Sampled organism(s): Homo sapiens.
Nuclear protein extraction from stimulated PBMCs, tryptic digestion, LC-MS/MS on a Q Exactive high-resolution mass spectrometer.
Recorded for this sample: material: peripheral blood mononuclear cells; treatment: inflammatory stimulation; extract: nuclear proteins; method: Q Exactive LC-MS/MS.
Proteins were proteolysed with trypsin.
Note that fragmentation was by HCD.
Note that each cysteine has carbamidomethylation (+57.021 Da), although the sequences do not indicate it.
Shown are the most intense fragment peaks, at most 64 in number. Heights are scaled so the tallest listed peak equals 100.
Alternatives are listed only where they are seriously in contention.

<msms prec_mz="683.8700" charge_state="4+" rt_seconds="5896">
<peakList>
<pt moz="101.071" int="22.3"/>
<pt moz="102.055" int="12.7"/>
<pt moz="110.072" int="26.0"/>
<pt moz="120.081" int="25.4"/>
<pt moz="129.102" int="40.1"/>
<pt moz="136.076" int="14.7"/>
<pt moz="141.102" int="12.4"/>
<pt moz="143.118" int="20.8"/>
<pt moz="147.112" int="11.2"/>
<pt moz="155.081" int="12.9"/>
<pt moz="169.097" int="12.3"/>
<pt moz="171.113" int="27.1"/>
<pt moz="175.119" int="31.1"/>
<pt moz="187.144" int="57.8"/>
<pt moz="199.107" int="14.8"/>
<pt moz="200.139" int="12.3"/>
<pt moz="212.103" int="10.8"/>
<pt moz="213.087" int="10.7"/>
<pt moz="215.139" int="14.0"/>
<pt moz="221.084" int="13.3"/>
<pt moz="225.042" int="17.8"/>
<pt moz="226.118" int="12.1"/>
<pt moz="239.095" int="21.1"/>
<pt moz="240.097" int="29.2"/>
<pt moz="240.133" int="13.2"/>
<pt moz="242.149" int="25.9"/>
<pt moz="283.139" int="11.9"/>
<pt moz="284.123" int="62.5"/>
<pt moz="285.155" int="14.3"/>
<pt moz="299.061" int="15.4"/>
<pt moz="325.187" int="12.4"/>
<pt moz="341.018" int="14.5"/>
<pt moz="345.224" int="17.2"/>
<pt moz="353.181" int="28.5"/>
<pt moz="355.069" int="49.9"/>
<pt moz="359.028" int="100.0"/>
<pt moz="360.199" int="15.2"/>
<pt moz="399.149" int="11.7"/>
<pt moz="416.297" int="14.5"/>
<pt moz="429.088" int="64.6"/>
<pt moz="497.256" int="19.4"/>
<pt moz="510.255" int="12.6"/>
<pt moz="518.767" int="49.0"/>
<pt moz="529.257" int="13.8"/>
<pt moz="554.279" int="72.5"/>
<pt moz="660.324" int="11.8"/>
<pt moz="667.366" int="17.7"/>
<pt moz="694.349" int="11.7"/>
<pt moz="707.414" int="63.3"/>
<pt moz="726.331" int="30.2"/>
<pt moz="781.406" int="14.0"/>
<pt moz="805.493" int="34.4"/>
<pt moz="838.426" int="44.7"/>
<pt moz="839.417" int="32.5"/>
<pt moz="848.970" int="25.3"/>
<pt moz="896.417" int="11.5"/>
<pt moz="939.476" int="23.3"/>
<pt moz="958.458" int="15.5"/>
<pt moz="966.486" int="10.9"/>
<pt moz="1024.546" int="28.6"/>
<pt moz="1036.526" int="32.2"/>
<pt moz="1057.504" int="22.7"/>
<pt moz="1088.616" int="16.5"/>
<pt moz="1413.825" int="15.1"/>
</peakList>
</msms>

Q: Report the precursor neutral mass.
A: Neutral mass = 4 × (m/z − 1.00728) = 2731.451 Da.

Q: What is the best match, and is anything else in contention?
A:
- (-17.03)-QQLQKPRPIILDPADPTGNLGHNAR (confidence 99%)

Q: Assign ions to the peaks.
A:
ion	m/z
y1+	175.119
y3+	360.199
y4+	497.256
y5+	554.279
y6+	667.366
y7+	781.406
y8+	838.426
y9+	939.476
y10+	1036.526
y10++	518.767
y13++	660.324
b2+	240.097
b3+	353.181
b12+	1413.825
b12++	707.414
b15++	848.970
y10-NH3++	510.255
b19-H2O++	1024.546
a2+	212.103
a3+	325.187
int DPA	284.123
int GNL	285.155
int DPAD	399.149
Imm-Q	101.071
Imm-H	110.072

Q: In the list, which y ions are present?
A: y1, y3, y4, y5, y6, y7, y8, y9, y10 and y13.